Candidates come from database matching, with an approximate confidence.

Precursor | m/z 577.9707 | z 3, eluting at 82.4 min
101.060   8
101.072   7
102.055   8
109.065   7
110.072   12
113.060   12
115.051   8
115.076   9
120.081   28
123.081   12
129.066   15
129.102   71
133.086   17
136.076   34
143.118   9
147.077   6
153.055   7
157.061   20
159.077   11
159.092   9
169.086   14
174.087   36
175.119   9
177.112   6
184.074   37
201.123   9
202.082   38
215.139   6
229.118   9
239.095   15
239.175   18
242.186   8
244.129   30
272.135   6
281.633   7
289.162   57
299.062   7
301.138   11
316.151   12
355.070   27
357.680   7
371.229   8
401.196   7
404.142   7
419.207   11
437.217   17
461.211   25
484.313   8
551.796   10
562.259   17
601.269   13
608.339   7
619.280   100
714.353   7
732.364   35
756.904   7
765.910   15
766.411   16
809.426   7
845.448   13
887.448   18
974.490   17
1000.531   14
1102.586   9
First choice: NSSDLLKELLGTGDNR - firm
Formula: C71H122N22O28
Monoisotopic mass: 1730.8799 Da
Backbone bonds with an ion: 13 of 15
From protein: Proenkephalin-A (Penk, P22005)
Protein positions: 152-167
Species: Mus musculus
Observed mass: 1730.890 Da
Order taken from the database: S3-D4, G13-D14
Marked peaks:
  175.119 y1 +R
  289.162 y2 +N
  461.211 y4 +GD
  562.259 y5 +T
  281.633 y5(2+)
  619.280 y6 +G
  732.364 y7 +L
  845.448 y8 +L
  974.490 y9 +E
  1102.586 y10 +K
  551.796 y10(2+)
  608.339 y11(2+) +L
  765.910 y14(2+) +SDL
  809.426 y15(2+) +S
  202.082 b2 +NS
  404.142 b4 +SD
  887.448 b8
  1000.531 b9 +L
  272.135 y2-17
  601.269 y6-18
  301.138 y6-18(2+)
  714.353 y7-18
  357.680 y7-18(2+)
  756.904 y14-18(2+)
  184.074 b2-18
  174.087 a2
  159.077 int. GT
  201.123 int. DL-28
  229.118 int. DL
  242.186 int. LK
  316.151 int. SDL
  371.229 int. LKE
  484.313 int. LLKE
  102.055 E immonium
  766.411 y14(2+) iso1

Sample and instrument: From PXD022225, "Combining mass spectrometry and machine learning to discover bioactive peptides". This one is from Mus musculus. Experimental condition: material: brain; strain: C57BL/KS; genotype: Lepr db/+; health: lean control; time: age 15 weeks. Peptides analyzed as is, no protease digest. Fragmentation was carried out by HCD.